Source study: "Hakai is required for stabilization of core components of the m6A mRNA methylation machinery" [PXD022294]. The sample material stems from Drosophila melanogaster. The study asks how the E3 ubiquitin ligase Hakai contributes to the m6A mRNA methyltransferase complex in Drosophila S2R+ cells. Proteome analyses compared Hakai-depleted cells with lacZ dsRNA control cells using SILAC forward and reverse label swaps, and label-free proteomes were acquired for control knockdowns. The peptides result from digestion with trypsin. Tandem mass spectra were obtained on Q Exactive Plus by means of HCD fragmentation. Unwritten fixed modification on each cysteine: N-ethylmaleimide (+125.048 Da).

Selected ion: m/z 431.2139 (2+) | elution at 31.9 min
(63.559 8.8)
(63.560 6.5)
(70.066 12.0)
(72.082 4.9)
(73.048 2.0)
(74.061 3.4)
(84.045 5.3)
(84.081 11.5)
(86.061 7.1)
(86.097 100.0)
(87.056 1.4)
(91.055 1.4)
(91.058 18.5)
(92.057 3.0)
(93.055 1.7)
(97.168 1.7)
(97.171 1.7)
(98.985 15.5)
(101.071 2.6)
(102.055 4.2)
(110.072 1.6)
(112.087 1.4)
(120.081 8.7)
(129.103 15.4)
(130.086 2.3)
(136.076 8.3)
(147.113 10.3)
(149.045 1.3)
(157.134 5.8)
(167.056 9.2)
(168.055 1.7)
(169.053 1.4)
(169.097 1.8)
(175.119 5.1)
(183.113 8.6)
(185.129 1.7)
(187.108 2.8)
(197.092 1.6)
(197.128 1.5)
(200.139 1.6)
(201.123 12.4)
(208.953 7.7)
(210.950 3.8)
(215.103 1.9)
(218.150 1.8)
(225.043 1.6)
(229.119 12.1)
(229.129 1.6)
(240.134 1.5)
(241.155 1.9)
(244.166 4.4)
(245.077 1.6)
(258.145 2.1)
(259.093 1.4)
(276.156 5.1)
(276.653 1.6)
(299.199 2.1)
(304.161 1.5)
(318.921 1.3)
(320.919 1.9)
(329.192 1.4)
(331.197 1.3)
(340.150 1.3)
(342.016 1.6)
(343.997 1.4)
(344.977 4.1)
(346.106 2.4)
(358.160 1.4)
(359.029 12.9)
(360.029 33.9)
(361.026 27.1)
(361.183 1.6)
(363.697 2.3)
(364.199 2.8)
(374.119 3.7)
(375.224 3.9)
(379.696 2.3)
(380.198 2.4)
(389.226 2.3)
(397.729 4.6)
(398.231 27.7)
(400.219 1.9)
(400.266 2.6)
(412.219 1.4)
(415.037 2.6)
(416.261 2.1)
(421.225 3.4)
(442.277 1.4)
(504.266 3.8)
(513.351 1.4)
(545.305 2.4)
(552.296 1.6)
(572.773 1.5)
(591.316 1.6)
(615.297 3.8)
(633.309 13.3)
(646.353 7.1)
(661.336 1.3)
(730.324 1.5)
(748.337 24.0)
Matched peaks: 86.10 -> immonium L/I, 748.34 -> y6, 129.10 -> y1-H2O, 633.31 -> y5, 201.12 -> a2, 229.12 -> b2, 84.08 -> immonium K-NH3, 147.11 -> y1, 84.05 -> immonium E-H2O, 276.16 -> y2, 72.08 -> immonium V, 102.06 -> immonium E, 375.22 -> y3, 504.27 -> y4, 615.30 -> y5-H2O, 374.12 -> internal DEE, 130.09 -> y1-NH3, 258.15 -> y2-H2O, 730.32 -> y6-H2O, 358.16 -> b3, 340.15 -> b3-H2O
Putative IDs: {"LDEEVEK": 0.99}
Chemical formula: C36H60N8O16
Monoisotopic mass: 860.4127 Da
Error: +0.6 ppm
Share of listed intensity explained: 41%
Source protein: Dynein heavy chain, cytoplasmic (Dhc64C, P37276)
Residues: 897-903
Observed mass: 860.413 Da
Order not shown by the fragments: none